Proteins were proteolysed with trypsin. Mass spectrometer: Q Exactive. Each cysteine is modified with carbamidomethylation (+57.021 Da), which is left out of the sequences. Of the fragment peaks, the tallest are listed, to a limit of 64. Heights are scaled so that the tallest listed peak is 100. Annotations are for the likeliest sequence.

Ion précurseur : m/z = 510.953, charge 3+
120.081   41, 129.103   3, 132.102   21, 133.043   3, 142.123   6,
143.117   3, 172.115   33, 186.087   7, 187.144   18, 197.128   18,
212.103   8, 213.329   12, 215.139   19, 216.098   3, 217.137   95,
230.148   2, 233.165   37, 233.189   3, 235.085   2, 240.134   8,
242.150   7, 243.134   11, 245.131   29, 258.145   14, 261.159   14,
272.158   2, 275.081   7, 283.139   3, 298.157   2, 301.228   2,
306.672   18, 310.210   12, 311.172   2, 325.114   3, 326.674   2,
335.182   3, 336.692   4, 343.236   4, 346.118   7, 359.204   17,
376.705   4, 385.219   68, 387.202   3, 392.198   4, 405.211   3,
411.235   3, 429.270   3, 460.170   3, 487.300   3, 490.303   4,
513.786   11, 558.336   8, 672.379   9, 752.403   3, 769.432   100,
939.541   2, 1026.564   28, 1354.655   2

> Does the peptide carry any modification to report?
No, none.

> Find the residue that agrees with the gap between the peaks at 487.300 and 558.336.
The two peaks differ by 71.036; this matches alanine (A), residue mass 71.037.

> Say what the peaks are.
359.204 [y3+ +PSR], 487.300 [y4+ +K], 558.336 [y5+ +A], 672.379 [y6+ +N], 336.692 [y6++], 769.432 [y7+ +P], 385.219 [y7++], 939.541 [y9+ +GI], 1026.564 [y10+ +S], 513.786 [y10++], 245.131 [b2+ +MI], 392.198 [b3+ +F], 752.403 [y7-NH3+], 376.705 [y7-NH3++], 217.137 [a2+], 186.087 [NA internal], 212.103 [PN internal], 233.165 [IF-CO internal], 240.134 [ISG-H2O internal], 258.145 [ISG internal], 261.159 [IF internal], 283.139 [PNA internal], 405.211 [FISG internal], 411.235 [PNAK internal], 120.081 [Imm-F]

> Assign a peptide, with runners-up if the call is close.
1) MIFISGIPNAKPSR [99%]

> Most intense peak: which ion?
Peak m/z 769.432 -> y7+: the last 7 residues (PNAKPSR), charge 1+.

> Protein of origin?
Galectin (DPMN_130760, A0A9D4H5P5), residues 185 to 198.